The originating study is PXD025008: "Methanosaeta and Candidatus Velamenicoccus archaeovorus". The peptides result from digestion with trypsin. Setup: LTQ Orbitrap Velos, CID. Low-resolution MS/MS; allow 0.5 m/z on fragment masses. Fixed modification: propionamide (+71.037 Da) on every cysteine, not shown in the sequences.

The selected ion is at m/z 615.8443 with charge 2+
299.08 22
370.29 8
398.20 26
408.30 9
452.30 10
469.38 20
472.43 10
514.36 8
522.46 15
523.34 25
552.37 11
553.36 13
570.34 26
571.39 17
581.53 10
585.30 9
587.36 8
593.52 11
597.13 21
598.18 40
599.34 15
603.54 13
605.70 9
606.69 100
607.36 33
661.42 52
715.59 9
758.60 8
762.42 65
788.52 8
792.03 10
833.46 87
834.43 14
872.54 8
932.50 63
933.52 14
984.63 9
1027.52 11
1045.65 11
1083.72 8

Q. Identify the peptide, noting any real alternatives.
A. ANIVATPGVGFGK (confident, 99%)

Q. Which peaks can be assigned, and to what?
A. 408.30 = y4 | 661.42 = y7 | 762.42 = y8 | 833.46 = y9 | 932.50 = y10 | 1045.65 = y11 | 523.34 = y11^2 | 299.08 = b3 | 398.20 = b4 | 469.38 = b5 | 570.34 = b6 | 1027.52 = b11 | 514.36 = y11-18^2 | 452.30 = b5-17 | 552.37 = b6-18 | 553.36 = b6-17 | 370.29 = a4 | 606.69 = prec-18^2 | 834.43 = y9 iso1 | 933.52 = y10 iso1

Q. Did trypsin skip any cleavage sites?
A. It has none.

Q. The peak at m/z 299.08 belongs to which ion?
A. The ion b3 gives the peak at m/z 299.08; it corresponds to the first 3 residues (ANI), charge 1+.